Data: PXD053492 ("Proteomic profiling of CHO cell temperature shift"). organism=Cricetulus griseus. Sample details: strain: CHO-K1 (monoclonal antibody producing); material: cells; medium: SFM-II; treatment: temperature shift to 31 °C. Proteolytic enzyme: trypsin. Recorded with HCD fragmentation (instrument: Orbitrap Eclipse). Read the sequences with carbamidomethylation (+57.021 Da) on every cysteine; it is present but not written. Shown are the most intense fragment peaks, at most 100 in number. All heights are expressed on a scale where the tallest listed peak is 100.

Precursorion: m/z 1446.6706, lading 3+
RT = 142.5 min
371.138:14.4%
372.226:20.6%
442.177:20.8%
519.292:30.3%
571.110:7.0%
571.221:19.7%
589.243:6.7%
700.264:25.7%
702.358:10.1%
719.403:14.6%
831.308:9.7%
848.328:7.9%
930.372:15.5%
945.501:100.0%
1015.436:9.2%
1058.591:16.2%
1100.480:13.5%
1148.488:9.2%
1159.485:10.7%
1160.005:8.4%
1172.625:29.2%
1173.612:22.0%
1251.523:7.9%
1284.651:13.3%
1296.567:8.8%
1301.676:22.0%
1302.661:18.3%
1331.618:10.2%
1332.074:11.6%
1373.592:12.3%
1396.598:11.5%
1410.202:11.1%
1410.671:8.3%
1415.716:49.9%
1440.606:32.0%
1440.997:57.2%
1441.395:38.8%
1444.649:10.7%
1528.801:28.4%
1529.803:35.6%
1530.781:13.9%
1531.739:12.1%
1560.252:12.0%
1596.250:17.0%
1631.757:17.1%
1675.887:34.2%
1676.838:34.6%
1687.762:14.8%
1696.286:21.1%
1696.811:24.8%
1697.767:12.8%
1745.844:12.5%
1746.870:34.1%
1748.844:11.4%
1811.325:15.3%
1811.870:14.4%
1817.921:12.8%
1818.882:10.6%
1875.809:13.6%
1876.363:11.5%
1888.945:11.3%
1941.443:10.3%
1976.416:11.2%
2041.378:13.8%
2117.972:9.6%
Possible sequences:
* QQMAEEMVEAAGEDERELAAEMAAAFLNENLPESIFGAPK isolated at M+1 [unlikely, 20%]
* Q(deam)QMAEEMVEAAGEDERELAAEMAAAFLNENLPESIFGAPK [unlikely, 5%]
Ion assignments, assuming the first:
b3-NH3 371.138
y4 372.226
b4-NH3 442.177
y5 519.292
b5-NH3 571.221
b6-NH3 700.264
y7 719.403
b7-NH3 831.308
b7 848.328
b8-NH3 930.372
y9 945.501
b18-NH3++ 1015.436
y10 1058.591
b21++ 1159.485
y11 1172.625
b23-H2O++ 1251.523
y12-NH3 1284.651
y12 1301.676
b26-NH3++ 1396.598
y13 1415.716
y14 1528.801
y14 13C 1529.803
y28++ 1531.739
y29++ 1560.252
y15 1675.887
b31-H2O++ 1687.762
y17 1817.921
y18 1888.945